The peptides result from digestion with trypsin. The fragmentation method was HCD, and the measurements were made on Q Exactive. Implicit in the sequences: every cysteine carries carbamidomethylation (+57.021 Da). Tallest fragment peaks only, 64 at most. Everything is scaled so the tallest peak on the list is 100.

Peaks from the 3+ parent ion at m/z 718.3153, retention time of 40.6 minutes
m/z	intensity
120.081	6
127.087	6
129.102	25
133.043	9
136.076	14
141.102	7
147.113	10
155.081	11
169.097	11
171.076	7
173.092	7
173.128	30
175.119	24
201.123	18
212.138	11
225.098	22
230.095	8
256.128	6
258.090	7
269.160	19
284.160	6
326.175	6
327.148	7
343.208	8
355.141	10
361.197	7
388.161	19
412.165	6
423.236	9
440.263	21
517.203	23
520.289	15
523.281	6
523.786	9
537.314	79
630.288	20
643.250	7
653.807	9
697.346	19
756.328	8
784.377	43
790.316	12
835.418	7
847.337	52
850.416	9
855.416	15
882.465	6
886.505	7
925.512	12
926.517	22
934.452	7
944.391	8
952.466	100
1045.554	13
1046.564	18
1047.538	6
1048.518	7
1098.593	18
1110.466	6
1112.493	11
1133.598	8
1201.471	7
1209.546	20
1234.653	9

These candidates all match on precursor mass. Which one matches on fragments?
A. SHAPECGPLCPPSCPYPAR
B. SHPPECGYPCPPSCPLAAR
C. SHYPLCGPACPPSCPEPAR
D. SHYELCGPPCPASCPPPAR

Option D, SHYELCGPPCPASCPPPAR.

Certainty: 99%
Assigned peaks: 952.466 y9 | 537.314 y5 | 847.337 b7 | 784.377 y7 | 175.119 y1 | 517.203 b4 | 225.098 b2 | 440.263 y4 | 1209.546 y11 | 630.288 b5 | 697.346 y6 | 269.160 y5^2+ | 388.161 b3 | 855.416 y8 | 520.289 y5-NH3 | 136.076 Imm-Y | 790.316 b6 | 155.081 internal-GP | 169.097 internal-PA | 1112.493 y10 | 355.141 internal-PPC | 653.807 y12^2+ | 423.236 y4-NH3 | 133.043 Imm-C(cam) | 230.095 internal-PC-CO | 944.391 b8 | 343.208 y3 | 1201.471 b10 | 141.102 internal-PA-CO | 934.452 y9-H2O | 258.090 internal-PC | 127.087 internal-GP-CO | 256.128 internal-PAS | 412.165 internal-CGPP